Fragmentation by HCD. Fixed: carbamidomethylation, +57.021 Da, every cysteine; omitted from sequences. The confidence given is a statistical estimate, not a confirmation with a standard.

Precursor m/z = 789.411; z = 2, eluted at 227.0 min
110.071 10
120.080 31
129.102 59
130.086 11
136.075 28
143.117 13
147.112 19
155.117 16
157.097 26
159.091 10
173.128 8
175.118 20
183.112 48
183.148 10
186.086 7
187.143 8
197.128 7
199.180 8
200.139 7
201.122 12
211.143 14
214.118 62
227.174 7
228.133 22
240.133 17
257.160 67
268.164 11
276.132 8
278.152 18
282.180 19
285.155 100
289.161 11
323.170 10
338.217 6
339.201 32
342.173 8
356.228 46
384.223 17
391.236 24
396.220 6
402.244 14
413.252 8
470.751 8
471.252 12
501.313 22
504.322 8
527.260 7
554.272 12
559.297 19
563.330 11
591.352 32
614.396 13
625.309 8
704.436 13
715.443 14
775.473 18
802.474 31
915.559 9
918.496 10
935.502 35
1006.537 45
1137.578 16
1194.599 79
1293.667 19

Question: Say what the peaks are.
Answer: {"147.112": "y_1 +K", "278.152": "y_2 +M", "391.236": "y_3 +L", "504.322": "y_4 +I", "591.352": "y_5 +S", "704.436": "y_6 +I", "775.473": "y_7 +A", "935.502": "y_8 +C", "1006.537": "y_9 +A", "1137.578": "y_10 +M", "1194.599": "y_11 +G", "1293.667": "y_12 +V", "157.097": "b_2 +GV", "214.118": "b_3 +G", "285.155": "b_4 +A", "384.223": "b_5 +V", "130.086": "y_1-NH3", "554.272": "b_7-H2O", "625.309": "b_8-H2O", "129.102": "a_2", "257.160": "a_4", "356.228": "a_5", "173.128": "internal IS-CO", "183.112": "internal IS-H2O", "199.180": "internal IL-CO", "201.122": "internal IS", "227.174": "internal IL", "228.133": "internal VGA"}

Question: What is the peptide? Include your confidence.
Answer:
  GVGAVGMACAISILMK | firm, 99%

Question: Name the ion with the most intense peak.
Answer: The ion at m/z 285.155 is b_4, corresponding to the first 4 residues (GVGA), charge 1+.

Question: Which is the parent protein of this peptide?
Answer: L-lactate dehydrogenase A chain (LDHA, P00338), residues 27 to 42.